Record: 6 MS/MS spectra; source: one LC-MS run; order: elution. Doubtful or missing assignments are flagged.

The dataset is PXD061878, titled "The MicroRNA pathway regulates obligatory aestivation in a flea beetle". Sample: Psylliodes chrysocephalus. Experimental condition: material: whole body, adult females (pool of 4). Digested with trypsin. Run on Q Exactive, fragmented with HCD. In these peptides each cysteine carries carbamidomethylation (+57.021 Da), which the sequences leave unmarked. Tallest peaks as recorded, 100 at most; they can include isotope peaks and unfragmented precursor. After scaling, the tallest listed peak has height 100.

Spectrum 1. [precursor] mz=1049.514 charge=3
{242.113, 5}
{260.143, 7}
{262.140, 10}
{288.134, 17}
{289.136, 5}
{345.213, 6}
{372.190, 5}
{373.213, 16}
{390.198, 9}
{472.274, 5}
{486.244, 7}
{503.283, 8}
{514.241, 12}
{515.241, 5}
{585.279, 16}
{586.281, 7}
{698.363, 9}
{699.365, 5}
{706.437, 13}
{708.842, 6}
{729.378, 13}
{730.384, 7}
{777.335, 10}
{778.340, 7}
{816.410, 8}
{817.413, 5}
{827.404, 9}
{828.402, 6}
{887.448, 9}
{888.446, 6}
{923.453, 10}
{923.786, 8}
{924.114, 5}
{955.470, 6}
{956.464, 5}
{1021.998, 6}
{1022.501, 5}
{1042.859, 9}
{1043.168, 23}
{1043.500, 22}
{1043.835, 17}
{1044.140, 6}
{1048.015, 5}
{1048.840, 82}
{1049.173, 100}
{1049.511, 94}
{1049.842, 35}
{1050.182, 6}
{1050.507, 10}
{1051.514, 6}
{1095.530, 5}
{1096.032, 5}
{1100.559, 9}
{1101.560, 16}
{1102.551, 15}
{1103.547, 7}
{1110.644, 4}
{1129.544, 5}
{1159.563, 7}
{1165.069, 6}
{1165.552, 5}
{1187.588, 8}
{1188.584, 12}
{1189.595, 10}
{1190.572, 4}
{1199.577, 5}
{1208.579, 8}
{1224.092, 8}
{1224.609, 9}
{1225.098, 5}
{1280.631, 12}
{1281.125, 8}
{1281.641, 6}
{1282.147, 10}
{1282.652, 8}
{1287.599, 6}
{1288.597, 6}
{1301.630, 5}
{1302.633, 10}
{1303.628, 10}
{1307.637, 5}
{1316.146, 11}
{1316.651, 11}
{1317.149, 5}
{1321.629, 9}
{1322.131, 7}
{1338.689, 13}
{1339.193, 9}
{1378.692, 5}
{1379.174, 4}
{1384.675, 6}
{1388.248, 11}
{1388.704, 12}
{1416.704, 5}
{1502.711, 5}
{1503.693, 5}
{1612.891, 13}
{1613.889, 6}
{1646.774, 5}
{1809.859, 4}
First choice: AGTFHALEQFGQ(deam)QLLNSNHYASPEIQDK via the M+2 peak
ID confidence: low, 40%
Next best: AGTFHALEQFGQQLLN(deam)SNHYASPEIQDK via the M+2 peak [very low, 25%]; AGTFHALEQFGQQLLNSN(deam)HYASPEIQDK via the M+2 peak [very low, 15%]; AGTFHALEQFGQQ(deam)LLNSNHYASPEIQDK via the M+2 peak [very low, 5%]
Protein: Spectrin alpha chain (PSYICH_LOCUS6512, A0A9P0G8J2)
Position in protein: 1340-1367
Peak labels for the first candidate:
262.140  y2
372.190  y3-H2O
390.198  y3
503.283  y4
514.241  b5
515.241  b5 iso1
585.279  b6
586.281  b6 iso1
698.363  b7
699.365  b7 iso1
708.842  b13++
729.378  y6
730.384  y6 iso1
816.410  y7
817.413  y7 iso1
827.404  b8
828.402  b8 iso1
887.448  y8
888.446  y8 iso1
955.470  b9
1021.998  y18++
1022.501  y18++ iso1
1042.859  precursor-H2O+++
1043.168  precursor-NH3+++
1043.500  precursor-NH3+++ iso1
1043.835  precursor-NH3+++ iso2
1048.840  precursor+++
1049.173  precursor+++ iso1
1049.511  precursor+++ iso2
1049.842  precursor+++ iso3
1095.530  y19++
1096.032  y19++ iso1
1129.544  b20++
1159.563  b11
1165.069  b21++
1187.588  y10
1188.584  y10 iso1
1189.595  y10 iso2
1199.577  b22-H2O++
1208.579  b22++
1224.092  y21++
1280.631  y22++
1281.125  y22++ iso1
1288.597  b12
1301.630  y11
1302.633  y11 iso1
1303.628  y11 iso2
1307.637  y23-NH3++
1316.146  y23++
1316.651  y23++ iso1
1317.149  y23++ iso2
1321.629  b24++
1322.131  b24++ iso1
1384.675  y24++
1502.711  y13

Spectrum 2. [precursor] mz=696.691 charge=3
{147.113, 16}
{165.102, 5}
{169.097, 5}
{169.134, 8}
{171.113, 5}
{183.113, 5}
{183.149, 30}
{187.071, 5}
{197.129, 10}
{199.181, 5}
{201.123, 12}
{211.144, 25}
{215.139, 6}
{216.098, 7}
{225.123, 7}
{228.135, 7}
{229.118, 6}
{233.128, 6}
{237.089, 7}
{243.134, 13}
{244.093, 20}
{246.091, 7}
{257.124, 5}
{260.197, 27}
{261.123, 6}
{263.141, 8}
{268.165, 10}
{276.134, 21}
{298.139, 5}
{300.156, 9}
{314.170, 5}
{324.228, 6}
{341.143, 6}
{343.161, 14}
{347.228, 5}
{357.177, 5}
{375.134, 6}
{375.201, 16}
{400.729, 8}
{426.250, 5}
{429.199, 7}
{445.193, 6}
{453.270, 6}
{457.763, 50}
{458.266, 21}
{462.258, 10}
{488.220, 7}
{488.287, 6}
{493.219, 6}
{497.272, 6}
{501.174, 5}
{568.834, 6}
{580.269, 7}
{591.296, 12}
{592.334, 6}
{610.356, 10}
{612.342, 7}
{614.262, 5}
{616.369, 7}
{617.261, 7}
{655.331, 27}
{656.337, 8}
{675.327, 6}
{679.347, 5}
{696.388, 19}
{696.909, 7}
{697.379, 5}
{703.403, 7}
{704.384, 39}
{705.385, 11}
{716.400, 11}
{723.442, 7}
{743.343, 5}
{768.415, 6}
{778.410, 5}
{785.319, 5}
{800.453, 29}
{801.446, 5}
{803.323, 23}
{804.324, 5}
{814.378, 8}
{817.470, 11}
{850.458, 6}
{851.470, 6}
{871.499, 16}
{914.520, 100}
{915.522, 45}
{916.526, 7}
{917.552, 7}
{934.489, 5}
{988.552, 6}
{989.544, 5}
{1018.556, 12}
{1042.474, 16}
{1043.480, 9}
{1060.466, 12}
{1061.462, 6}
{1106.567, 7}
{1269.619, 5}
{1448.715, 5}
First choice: MGGEIEADLSGIPIIESDIK via the M+1 peak
ID confidence: very high, 99%
Elemental formula: C90H151N21O33S
Theoretical neutral mass: 2086.0504 Da
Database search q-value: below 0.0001
Protein: Saccharopine dehydrogenase NADP binding domain-containing protein (PSYICH_LOCUS12956, A0A9P0D3T0)
Position in protein: 57-76
Order not shown by the fragments: M1-G3, A7-D8, L9-G11, S17-D18
Peak labels:
147.113  y1
244.093  int(GGE)
246.091  b3
260.197  y2
268.165  int(GIP)
300.156  int(GEI)
314.170  int(IEA)
324.228  int(IPI)
357.177  int(GGEI)
375.134  b4
400.729  y7-NH3++
429.199  int(GEIE)
445.193  int(IESD)
453.270  int(PIIE)
457.763  y8++
458.266  y8++ iso1
462.258  y4
488.220  b5
591.296  y5
617.261  b6
655.331  int(PIIESD)
656.337  int(PIIESD) iso1
704.384  y6
705.385  y6 iso1
785.319  b8-H2O
800.453  y7-NH3
803.323  b8
804.324  b8 iso1
817.470  y7
914.520  y8
915.522  y8 iso1
916.526  y8 iso2
1060.466  b11
1061.462  b11 iso1

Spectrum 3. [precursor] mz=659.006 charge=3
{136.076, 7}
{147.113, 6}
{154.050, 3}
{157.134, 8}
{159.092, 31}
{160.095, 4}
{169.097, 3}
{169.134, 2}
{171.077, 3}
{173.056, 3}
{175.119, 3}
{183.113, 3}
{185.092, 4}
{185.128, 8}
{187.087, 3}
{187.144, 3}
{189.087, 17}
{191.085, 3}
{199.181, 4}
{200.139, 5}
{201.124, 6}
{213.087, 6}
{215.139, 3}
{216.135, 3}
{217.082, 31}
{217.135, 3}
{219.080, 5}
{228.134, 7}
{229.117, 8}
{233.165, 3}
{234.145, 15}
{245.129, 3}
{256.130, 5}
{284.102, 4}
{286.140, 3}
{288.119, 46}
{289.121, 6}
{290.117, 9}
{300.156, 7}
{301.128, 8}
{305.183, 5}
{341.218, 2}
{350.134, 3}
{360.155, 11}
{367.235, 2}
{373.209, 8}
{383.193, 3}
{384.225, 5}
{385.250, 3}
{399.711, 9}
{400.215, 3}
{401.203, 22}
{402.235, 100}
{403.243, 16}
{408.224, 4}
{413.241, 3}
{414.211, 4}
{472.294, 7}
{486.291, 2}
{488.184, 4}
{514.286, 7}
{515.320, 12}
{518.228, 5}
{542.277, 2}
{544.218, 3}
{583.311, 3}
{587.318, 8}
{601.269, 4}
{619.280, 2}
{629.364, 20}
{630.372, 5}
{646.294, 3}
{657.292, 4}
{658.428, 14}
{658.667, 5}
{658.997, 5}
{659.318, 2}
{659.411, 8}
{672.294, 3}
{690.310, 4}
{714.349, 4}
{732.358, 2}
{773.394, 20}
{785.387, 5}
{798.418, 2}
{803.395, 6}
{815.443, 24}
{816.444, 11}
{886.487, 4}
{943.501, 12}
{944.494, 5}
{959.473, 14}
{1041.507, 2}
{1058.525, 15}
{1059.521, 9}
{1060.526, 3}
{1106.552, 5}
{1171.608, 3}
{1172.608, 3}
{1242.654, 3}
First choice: SEAIISMALDGAWNIPASK via the M+1 peak
ID confidence: very high, 99%
Elemental formula: C87H140N22O28S
Theoretical neutral mass: 1972.9928 Da
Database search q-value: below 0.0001
Protein: Myrosinase 1-like (PSYICH_LOCUS346, A0A9P0CGB7)
Position in protein: 238-256
Order not shown by the fragments: S1-E2, S6-M7
Peak labels:
147.113  y1
157.134  int(AI-CO)
159.092  W immonium
160.095  W immonium iso1
169.097  int(PA)
173.056  int(DG)
183.113  int(IS-H2O)
185.128  int(AI)
189.087  a2
191.085  int(SM-CO)
200.139  int(NI-CO)
201.124  int(IS)
216.135  y2-H2O
217.082  b2
219.080  int(SM)
228.134  int(NI)
229.117  int(LD)
234.145  y2
256.130  int(PAS)
286.140  int(LDG)
288.119  b3
289.121  b3 iso1
290.117  int(SMA)
300.156  int(ALD)
301.128  int(WN)
305.183  y3
373.209  a4
383.193  b4-H2O
384.225  y4-H2O
399.711  y7-NH3++
400.215  y7-NH3++ iso1
401.203  b4
402.235  y4
403.243  y4 iso1
408.224  y7++
414.211  int(WNI)
486.291  a5
514.286  b5
515.320  y5
583.311  b6-H2O
629.364  y6
630.372  y6 iso1
658.667  precursor+++
658.997  precursor+++ iso1
714.349  b7-H2O
732.358  b7
785.387  b8-H2O
798.418  y7-NH3
803.395  b8
815.443  y7
816.444  y7 iso1
886.487  y8
943.501  y9
1041.507  y10-NH3
1058.525  y10
1059.521  y10 iso1
1060.526  y10 iso2
1171.608  y11
1172.608  y11 iso1
1242.654  y12

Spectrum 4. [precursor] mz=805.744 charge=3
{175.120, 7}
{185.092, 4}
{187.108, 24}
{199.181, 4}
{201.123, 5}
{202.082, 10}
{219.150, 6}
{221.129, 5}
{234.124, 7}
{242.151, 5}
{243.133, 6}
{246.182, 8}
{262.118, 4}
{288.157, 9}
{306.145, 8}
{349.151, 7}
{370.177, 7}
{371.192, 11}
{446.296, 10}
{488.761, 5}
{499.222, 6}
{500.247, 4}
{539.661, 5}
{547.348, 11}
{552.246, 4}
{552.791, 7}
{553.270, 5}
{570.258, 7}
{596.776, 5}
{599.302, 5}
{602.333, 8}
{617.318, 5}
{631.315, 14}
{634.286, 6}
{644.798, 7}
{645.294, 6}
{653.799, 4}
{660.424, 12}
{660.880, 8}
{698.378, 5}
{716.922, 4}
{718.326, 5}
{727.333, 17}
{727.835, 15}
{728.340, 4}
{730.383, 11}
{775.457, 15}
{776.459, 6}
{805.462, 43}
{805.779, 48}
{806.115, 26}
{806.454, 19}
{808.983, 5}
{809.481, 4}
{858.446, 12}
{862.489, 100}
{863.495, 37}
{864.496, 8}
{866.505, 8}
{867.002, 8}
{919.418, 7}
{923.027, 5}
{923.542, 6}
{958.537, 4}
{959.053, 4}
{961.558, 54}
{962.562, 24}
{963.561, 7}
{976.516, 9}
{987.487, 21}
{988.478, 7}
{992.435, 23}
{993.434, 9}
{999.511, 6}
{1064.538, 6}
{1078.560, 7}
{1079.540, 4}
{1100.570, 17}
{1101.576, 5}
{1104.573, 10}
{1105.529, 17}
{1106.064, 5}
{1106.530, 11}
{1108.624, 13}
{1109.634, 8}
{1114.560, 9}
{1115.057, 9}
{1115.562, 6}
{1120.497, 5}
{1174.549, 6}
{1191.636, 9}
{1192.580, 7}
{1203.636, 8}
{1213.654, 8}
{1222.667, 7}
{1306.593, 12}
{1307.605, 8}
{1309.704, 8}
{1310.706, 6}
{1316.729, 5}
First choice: SVTTCAKDEISNFVSDLTSLVK via the M+1 peak
ID confidence: very high, 99%
Elemental formula: C103H172N26O38S
Theoretical neutral mass: 2413.2047 Da
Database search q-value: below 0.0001
Protein: Uncharacterized protein (PSYICH_LOCUS3231, A0A9P0CLP0)
Position in protein: 127-148
Order not shown by the fragments: S1-V2, T4-E9, S19-L20, V21-K22
Peak labels:
187.108  b2
201.123  int(VT)
202.082  int(SN)
234.124  int(NF-CO)
243.133  int(EI)
246.182  y2
262.118  int(NF)
288.157  b3
349.151  int(SNF)
371.192  b4-H2O
446.296  y4
547.348  y5
553.270  b10++
596.776  b11++
644.798  b12-H2O++
653.799  b12++
660.424  y6
718.326  b13-H2O++
727.333  b13++
727.835  b13++ iso1
728.340  b13++ iso2
775.457  y7
776.459  y7 iso1
862.489  y8
863.495  y8 iso1
864.496  y8 iso2
961.558  y9
962.562  y9 iso1
963.561  y9 iso2
992.435  b9
993.434  b9 iso1
1105.529  b10
1106.530  b10 iso1
1108.624  y10
1109.634  y10 iso1
1114.560  y20++
1115.057  y20++ iso1
1115.562  y20++ iso2
1174.549  b11-H2O
1222.667  y11
1306.593  b12
1307.605  b12 iso1
1309.704  y12
1310.706  y12 iso1

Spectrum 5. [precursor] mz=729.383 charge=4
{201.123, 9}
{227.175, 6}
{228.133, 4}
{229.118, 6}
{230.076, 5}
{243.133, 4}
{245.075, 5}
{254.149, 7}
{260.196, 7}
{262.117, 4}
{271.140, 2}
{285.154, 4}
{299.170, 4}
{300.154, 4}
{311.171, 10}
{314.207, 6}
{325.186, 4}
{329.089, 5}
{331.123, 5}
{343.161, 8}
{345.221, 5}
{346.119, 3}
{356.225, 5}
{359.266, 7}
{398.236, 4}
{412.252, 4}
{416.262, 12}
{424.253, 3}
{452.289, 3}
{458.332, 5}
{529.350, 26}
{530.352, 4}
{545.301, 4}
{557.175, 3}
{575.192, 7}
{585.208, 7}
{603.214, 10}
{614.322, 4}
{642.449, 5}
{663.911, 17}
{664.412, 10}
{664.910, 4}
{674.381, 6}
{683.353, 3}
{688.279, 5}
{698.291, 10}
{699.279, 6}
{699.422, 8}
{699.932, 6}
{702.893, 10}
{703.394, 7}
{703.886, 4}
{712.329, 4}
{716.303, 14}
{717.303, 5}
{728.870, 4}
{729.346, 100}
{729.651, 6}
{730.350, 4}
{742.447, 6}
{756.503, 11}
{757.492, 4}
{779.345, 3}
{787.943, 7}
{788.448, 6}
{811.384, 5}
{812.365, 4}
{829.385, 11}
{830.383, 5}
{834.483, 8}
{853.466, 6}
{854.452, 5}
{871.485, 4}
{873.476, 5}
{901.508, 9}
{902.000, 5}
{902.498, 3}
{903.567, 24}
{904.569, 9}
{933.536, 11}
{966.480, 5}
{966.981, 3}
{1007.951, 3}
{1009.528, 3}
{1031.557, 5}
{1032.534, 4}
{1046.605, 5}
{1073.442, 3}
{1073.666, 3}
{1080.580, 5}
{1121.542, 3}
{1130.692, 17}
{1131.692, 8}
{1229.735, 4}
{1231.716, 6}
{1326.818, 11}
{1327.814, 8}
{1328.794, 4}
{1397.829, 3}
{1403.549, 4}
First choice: EGCQQLIDETNDIAPVGGIFNLAVVLK via the M+1 peak
ID confidence: very high, 98%
Elemental formula: C128H209N33O42S
Theoretical neutral mass: 2912.4954 Da
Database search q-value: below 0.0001
Protein: Uncharacterized protein (PSYICH_LOCUS4384, A0A9P0CR35)
Position in protein: 1739-1765
Order not shown by the fragments: E1-Q5, D8-E9, T10-D12, G18-I19, L22-A23, L26-K27
Peak labels:
228.133  int(GGI)
254.149  int(PVG)
260.196  y2
299.170  int(NLA)
300.154  int(DIA)
311.171  int(PVGG)
325.186  int(APVG)
329.089  b3-H2O
331.123  int(TND)
343.161  int(NDI)
346.119  int(GCQ)
359.266  y3
398.236  int(NLAV)
424.253  int(PVGGI)
452.289  y8++
458.332  y4
585.208  b5-H2O
603.214  b5
642.449  y6
663.911  y13++
664.412  y13++ iso1
664.910  y13++ iso2
698.291  b6-H2O
699.279  b6-NH3
699.422  y14++
716.303  b6
717.303  b6 iso1
756.503  y7
811.384  b7-H2O
812.365  b7-NH3
829.385  b7
830.383  b7 iso1
903.567  y8
904.569  y8 iso1
1073.442  b9
1073.666  y10
1130.692  y11
1131.692  y11 iso1
1229.735  y12
1326.818  y13
1327.814  y13 iso1
1397.829  y14
1403.549  b12

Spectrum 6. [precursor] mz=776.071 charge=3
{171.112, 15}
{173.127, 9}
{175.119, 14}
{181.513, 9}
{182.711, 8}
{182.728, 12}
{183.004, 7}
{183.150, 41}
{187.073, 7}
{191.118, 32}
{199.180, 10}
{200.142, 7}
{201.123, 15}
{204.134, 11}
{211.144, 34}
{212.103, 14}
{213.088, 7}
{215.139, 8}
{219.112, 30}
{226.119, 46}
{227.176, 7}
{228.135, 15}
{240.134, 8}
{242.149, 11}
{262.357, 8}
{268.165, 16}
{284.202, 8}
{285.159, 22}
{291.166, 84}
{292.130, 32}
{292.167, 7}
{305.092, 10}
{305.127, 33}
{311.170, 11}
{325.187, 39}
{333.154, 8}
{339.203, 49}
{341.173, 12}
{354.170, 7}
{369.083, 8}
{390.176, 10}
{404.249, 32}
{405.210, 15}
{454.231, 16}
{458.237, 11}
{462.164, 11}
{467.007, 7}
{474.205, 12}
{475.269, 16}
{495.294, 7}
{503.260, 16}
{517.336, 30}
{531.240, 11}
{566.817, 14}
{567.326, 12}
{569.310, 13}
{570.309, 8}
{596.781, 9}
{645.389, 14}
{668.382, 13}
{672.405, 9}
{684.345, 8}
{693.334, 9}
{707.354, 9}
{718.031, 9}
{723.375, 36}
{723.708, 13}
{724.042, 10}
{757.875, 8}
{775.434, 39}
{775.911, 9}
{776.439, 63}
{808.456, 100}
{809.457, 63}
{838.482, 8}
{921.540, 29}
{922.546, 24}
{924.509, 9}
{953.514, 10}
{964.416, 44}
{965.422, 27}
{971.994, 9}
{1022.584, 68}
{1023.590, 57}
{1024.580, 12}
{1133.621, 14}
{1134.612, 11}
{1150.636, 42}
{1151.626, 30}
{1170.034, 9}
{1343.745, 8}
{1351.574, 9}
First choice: FANGLTMNDPLQTLYQLLSGK via the M+2 peak
ID confidence: very high, 99%
Elemental formula: C104H166N26O32S
Theoretical neutral mass: 2323.1882 Da
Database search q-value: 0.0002
Protein: Protein transport protein sec16 (PSYICH_LOCUS14619, A0A9P0GKA2)
Position in protein: 1211-1231
Order not shown by the fragments: F1-A2, T6-D9, P10-L11, G20-K21
Peak labels:
171.112  int(GL)
173.127  int(LS-CO)
183.150  int(PL-CO)
191.118  a2
199.180  int(LL-CO)
201.123  int(LS)
204.134  y2
211.144  int(PL)
213.088  int(DP)
215.139  int(LT)
219.112  b2
227.176  int(LL)
242.149  int(LQ)
291.166  y3
292.130  int(YQ)
292.167  y3 iso1
333.154  b3
339.203  int(PLQ)
390.176  b4
404.249  y4
405.210  int(LYQ)
454.231  int(DPLQ)
462.164  int(TMND)
475.269  a5
503.260  b5
517.336  y5
566.817  y10-H2O++
645.389  y6
808.456  y7
809.457  y7 iso1
921.540  y8
922.546  y8 iso1
964.416  b9
965.422  b9 iso1
1022.584  y9
1023.590  y9 iso1
1133.621  y10-NH3
1150.636  y10
1343.745  y12-NH3